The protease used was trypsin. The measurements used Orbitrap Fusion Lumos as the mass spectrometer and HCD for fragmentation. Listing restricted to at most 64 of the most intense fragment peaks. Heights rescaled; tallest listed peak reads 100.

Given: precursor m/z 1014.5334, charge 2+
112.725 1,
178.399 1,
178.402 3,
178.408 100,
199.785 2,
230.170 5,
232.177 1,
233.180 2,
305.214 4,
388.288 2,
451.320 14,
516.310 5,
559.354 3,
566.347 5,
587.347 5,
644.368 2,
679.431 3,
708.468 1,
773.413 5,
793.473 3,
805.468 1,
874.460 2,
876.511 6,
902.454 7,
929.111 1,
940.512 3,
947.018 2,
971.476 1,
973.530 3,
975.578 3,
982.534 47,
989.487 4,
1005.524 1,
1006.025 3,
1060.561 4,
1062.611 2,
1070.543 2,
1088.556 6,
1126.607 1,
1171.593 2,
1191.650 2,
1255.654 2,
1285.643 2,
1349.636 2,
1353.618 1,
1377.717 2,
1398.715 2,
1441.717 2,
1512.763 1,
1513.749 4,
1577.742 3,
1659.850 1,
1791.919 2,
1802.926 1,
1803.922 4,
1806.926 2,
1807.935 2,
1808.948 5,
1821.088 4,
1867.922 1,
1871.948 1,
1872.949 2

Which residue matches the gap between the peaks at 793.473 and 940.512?
The separation is 147.039, consistent with methionine (M) with oxidation at residue mass 147.035.

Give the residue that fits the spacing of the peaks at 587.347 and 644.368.
Measured gap 57.021 versus residue mass 57.021: a match to glycine (G).

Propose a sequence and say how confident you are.
(+304.21)-PNAGEESVM(+15.99)NLDK(+304.21)
Assignment confidence: 99%
Other contenders: none found

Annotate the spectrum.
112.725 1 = n/a,
178.399 1 = n/a,
178.402 3 = n/a,
178.408 100 = n/a,
199.785 2 = n/a,
230.170 5 = n/a,
232.177 1 = n/a,
233.180 2 = n/a,
305.214 4 = whole tag,
388.288 2 = n/a,
451.320 14 = y1,
516.310 5 = b2,
559.354 3 = a3,
566.347 5 = y2,
587.347 5 = b3,
644.368 2 = b4,
679.431 3 = y3,
708.468 1 = n/a,
773.413 5 = b5,
793.473 3 = y4,
805.468 1 = n/a,
874.460 2 = a6,
876.511 6 = y5-CH4SO,
902.454 7 = b6,
929.111 1 = n/a,
940.512 3 = y5,
947.018 2 = n/a,
971.476 1 = b7-H2O,
973.530 3 = n/a,
975.578 3 = y6-CH4SO,
982.534 47 = prec-CH4SO++,
989.487 4 = b7,
1005.524 1 = prec-H2O++,
1006.025 3 = prec-NH3++,
1060.561 4 = a8,
1062.611 2 = y7-CH4SO,
1070.543 2 = b8-H2O,
1088.556 6 = b8,
1126.607 1 = y7,
1171.593 2 = b9-CH4SO,
1191.650 2 = y8-CH4SO,
1255.654 2 = y8,
1285.643 2 = b10-CH4SO,
1349.636 2 = b10,
1353.618 1 = n/a,
1377.717 2 = y10-CH4SO,
1398.715 2 = b11-CH4SO,
1441.717 2 = y10,
1512.763 1 = y11,
1513.749 4 = b12-CH4SO,
1577.742 3 = b12,
1659.850 1 = n/a,
1791.919 2 = n/a,
1802.926 1 = n/a,
1803.922 4 = n/a,
1806.926 2 = n/a,
1807.935 2 = n/a,
1808.948 5 = n/a,
1821.088 4 = n/a,
1867.922 1 = n/a,
1871.948 1 = n/a,
1872.949 2 = n/a

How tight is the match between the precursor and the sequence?
With a calculated m/z of 1014.5318, the error comes to +1.6 ppm.

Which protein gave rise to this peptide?
Succinate dehydrogenase [ubiquinone] flavoprotein subunit, mitochondrial (SDHA, P31040), residues 486 to 498.

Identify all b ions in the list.
b2, b3, b4, b5, b6, b7, b8, b10 and b12.